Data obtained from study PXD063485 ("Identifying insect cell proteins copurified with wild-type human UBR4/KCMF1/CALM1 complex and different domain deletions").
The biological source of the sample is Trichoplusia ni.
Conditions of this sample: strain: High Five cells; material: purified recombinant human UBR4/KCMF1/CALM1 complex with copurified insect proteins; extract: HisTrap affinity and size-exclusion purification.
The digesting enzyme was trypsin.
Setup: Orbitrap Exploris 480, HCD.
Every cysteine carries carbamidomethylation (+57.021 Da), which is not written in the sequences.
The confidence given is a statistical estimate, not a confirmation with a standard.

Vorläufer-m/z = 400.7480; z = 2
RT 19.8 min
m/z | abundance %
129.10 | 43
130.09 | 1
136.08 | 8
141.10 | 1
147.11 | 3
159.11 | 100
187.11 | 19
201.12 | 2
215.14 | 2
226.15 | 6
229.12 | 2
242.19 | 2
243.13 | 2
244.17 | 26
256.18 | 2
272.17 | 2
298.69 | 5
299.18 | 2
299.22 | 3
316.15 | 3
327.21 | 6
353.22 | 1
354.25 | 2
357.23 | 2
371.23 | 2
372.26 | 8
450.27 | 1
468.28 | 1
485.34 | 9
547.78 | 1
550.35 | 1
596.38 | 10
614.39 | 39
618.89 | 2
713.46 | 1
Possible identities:
* SVEIKPK	firm, 99%
Calculated mass: 799.4804 Da; Intensity explained: 91%; Backbone bonds with an ion: 6 of 6; Order not shown by the fragments: none
Fragment ions:
y1-H2O 129.10
y1-NH3 130.09
y1 147.11
a2 159.11
b2 187.11
int VE-CO 201.12
int EI-CO 215.14
y2-H2O 226.15
int VE 229.12
int IK 242.19
int EI 243.13
y2 244.17
y5-H2O++ 298.69
y5-NH3++ 299.18
b3 316.15
int EIK-H2O 353.22
y3-H2O 354.25
y6++ 357.23
int EIK 371.23
y3 372.26
int EIKP 468.28
y4 485.34
y5-H2O 596.38
y5 614.39
y6 713.46